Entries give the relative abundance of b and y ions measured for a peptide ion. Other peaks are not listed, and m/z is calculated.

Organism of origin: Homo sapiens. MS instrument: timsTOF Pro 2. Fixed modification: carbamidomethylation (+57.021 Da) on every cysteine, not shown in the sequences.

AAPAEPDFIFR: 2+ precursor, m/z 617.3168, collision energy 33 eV
240.134/39 "b3";
311.171/42 "b4";
322.187/45 "y2";
435.271/31 "y3";
440.214/45 "b5";
582.340/60 "y4";
697.367/27 "y5";
794.420/100 "y6";
923.462/49 "y7";
994.499/57 "y8";
1091.552/35 "y9"

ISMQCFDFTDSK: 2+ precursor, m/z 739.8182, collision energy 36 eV
349.172/100 "y3";
450.219/33 "y4";
597.288/66 "y5";
712.315/76 "y6";
859.383/52 "y7";
1019.414/18 "y8";
1147.472/66 "y9";
1365.545/33 "y11"

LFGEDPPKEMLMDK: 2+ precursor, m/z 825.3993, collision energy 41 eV
262.140/70 "y2";
318.181/92 "b3";
393.180/59 "y3";
447.224/100 "b4";
562.251/97 "b5";
637.305/79 "y5";
766.347/46 "y6";
991.495/45 "y8";
1088.548/28 "y9";
1203.575/46 "y10";
1257.618/55 "b11";
1389.639/74 "y12"

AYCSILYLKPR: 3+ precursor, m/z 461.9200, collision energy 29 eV
338.711/60 "y5++";
395.138/39 "b3";
395.253/52 "y6++";
400.267/84 "y3";
482.170/100 "b4";
495.311/39 "y8++";
513.351/69 "y4";
575.326/71 "y9++";
656.858/46 "y10++";
676.414/98 "y5";
789.498/36 "y6";
902.582/42 "y7";
984.486/4 "b8";
989.614/49 "y8"

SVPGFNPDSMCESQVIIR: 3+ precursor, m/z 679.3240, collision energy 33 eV
401.287/51 "y3";
500.355/48 "y4";
502.763/100 "y8++";
628.414/28 "y5";
715.446/50 "y6";
717.839/45 "y12++";
925.432/47 "y16++";
1004.519/47 "y8";
1032.446/51 "b10"

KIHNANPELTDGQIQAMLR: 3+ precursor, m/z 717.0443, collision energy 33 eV
288.203/22 "y2";
379.245/20 "b3";
419.243/38 "y3";
430.245/36 "y7++";
452.735/73 "b8++";
490.281/72 "y4";
509.277/48 "b9++";
559.801/54 "b10++";
564.325/16 "b5";
566.793/42 "y10++";
617.315/46 "b11++";
618.339/100 "y5";
623.335/40 "y11++";
645.826/34 "b12++";
678.368/48 "b6";
709.855/53 "b13++";
731.423/44 "y6";
736.382/31 "y13++";
766.397/41 "b14++";
828.922/28 "y15++";
830.426/29 "b15++";
859.482/24 "y7";
865.945/33 "b16++";
904.464/29 "b8";
916.503/34 "y8";
931.465/28 "b17++";
1017.548/32 "b9";
1031.530/21 "y9";
1118.595/28 "b10";
1132.578/36 "y10";
1233.622/36 "b11";
1245.662/12 "y11";
1290.644/13 "b12";
1418.702/24 "b13"

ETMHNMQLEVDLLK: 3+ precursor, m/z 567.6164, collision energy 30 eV
260.197/85 "y2";
488.308/75 "y4";
587.376/54 "y5";
613.240/100 "b5";
716.419/52 "y6";
744.280/23 "b6";
786.400/97 "y13++";
829.503/55 "y7";
872.339/91 "b7"